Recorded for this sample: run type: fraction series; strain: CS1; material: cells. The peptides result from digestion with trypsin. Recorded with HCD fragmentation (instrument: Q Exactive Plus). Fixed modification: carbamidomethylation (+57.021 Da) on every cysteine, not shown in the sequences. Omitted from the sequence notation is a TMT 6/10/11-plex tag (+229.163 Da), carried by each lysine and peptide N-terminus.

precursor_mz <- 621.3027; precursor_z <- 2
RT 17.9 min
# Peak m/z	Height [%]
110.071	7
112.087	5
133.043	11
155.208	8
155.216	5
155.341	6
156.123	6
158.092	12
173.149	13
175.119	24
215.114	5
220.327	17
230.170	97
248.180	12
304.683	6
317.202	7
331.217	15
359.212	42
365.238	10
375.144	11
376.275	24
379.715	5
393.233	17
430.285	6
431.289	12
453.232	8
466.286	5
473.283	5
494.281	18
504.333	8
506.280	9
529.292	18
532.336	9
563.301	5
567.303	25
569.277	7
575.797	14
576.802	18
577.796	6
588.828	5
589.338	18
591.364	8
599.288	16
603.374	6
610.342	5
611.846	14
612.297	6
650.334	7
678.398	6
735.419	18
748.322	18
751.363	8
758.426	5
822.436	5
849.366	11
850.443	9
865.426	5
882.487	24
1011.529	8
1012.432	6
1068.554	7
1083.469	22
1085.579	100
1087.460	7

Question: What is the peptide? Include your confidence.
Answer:
* YTPCVCGR	high

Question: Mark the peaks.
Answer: 175.119 -> y1+; 748.322 -> y6+; 849.366 -> y7+; 393.233 -> b1+; 494.281 -> b2+; 751.363 -> b4+; 158.092 -> y1-NH3+; 215.114 -> y2-NH3+; 375.144 -> y3-NH3+; 365.238 -> a1+; 466.286 -> a2+; 612.297 -> precursor-H2O++; 112.087 -> immonium R-NH3; 133.043 -> immonium C(cam); 230.170 -> whole tag

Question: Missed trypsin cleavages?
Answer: There are none.

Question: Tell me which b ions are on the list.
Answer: b1, b2 and b4.

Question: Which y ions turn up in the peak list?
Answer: y1, y6 and y7.

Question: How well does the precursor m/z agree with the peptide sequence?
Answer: Calculation gives m/z 621.3021, hence an error of +1.0 ppm.